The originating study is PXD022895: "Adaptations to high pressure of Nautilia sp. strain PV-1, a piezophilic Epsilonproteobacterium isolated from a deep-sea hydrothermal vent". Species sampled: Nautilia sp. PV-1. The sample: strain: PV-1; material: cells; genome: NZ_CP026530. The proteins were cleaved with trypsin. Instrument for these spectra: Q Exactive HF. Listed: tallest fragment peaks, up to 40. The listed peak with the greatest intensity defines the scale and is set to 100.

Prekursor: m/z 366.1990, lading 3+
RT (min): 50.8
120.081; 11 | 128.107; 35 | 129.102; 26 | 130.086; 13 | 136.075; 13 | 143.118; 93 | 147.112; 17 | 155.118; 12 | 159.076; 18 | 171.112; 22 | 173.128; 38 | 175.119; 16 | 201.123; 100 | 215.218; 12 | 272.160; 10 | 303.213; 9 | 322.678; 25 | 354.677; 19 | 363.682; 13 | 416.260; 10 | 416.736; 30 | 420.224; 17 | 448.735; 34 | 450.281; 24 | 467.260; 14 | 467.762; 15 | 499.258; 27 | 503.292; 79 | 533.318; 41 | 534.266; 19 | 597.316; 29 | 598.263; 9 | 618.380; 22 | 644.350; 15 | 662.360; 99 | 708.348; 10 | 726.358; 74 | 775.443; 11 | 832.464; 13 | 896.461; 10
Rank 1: VTGIEM(ox)FRK
Match confidence: 0.99
Competing matches: -
Modified residues: oxidation on M6
Monoisotopic mass: 1095.5747 Da
Share of listed intensity explained: 76%
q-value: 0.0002
Observed mass: 1095.575 Da
Interpreted peaks: 120.081: immonium F, 129.102: y1-H2O, 130.086: y1-NH3, 143.118: internal GI-CO, 147.112: y1, 159.076: internal TG, 171.112: internal GI, 173.128: a2, 201.123: b2, 272.160: internal TGI, 303.213: y2, 354.677: y5-H2O++, 363.682: y5++, 416.736: y7-CH4SO++, 420.224: y6++, 448.735: y7++, 450.281: y3, 467.260: y8-CH4SO++, 467.762: y8-CH4SO++ iso1, 499.258: y8++, 533.318: y4-CH4SO, 597.316: y4, 662.360: y5-CH4SO, 708.348: y5-H2O, 726.358: y5, 775.443: y6-CH4SO, 832.464: y7-CH4SO, 896.461: y7